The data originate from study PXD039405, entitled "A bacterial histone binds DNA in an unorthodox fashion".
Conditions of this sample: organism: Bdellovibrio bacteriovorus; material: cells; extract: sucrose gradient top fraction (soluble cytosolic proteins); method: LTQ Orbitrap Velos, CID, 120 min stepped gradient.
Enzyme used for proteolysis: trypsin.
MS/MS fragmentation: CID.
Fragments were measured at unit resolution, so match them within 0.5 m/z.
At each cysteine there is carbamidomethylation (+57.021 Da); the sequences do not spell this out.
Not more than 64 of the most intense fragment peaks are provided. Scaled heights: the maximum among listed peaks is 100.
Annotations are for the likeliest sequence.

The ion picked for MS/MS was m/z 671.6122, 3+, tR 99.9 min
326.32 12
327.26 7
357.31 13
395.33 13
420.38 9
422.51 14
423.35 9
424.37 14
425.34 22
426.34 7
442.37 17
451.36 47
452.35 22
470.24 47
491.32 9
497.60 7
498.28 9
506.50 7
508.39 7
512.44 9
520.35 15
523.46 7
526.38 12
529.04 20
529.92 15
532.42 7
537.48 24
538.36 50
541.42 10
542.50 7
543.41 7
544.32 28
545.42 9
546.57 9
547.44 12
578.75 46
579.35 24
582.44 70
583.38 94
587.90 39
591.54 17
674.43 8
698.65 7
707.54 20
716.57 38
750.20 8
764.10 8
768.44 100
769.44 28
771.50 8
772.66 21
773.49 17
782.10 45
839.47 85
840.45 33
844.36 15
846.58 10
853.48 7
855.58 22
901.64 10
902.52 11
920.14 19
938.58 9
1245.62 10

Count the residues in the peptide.
18 residues.

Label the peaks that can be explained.
ion	m/z
y3 +FER	451.36
y4 +M	582.44
y5 +W	768.44
y6 +A	839.47
y6++	420.38
y7 +V	938.58
b8	844.36
b11++ +SGS	538.36
b12++ +V	587.90
b13 +A	1245.62
b14++ +W	716.57
b15++ +M	782.10
b16++ +F	855.58
b17++ +E	920.14
b12-H2O++	578.75
b14-H2O++	707.54
b16-H2O++	846.58
y5 isotope	769.44
y6 isotope	840.45

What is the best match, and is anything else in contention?
SHDGNM[Oxidation]GESGSVAWMFER (99%)

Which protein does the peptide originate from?
Probable transcriptional regulatory protein Bd1964 (Bd1964, P62033, Bdellovibrio bacteriovorus), residues 116 to 133.